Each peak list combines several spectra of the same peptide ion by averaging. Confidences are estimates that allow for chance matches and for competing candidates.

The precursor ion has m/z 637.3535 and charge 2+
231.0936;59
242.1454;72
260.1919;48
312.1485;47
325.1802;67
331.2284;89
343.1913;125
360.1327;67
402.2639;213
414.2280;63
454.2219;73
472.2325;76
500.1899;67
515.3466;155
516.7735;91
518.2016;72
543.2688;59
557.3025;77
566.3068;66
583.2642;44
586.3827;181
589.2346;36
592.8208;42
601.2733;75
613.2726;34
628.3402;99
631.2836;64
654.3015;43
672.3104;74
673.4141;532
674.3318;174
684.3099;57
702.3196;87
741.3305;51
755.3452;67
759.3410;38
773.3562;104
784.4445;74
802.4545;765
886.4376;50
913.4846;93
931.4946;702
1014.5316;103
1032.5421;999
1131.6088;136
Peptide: AAVTEESAIAALK (99%)
Modified residues: none; Molecular formula: C55H96N14O20; Calculated mass: 1272.6925 Da; Share of listed intensity explained: 81%; Bonds covered: 10 of 12; Residues whose order the peaks leave open: L12-K13
Labelled peaks: 231.0936 is internal-TE, 242.1454 is b3, 260.1919 is y2, 325.1802 is b4-H2O, 331.2284 is y3, 343.1913 is b4, 360.1327 is internal-TEE, 402.2639 is y4, 454.2219 is b5-H2O, 472.2325 is b5, 515.3466 is y5, 516.7735 is y10++, 557.3025 is y11-H2O++, 566.3068 is y11++, 583.2642 is b6-H2O, 586.3827 is y6, 592.8208 is y12-H2O++, 601.2733 is b6, 628.3402 is prec-H2O++, 673.4141 is y7, 741.3305 is b8-H2O, 759.3410 is b8, 784.4445 is y8-H2O, 802.4545 is y8, 913.4846 is y9-H2O, 931.4946 is y9, 1032.5421 is y10, 1131.6088 is y11

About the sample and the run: The sample material stems from Zea mays. MS/MS fragmentation: CID.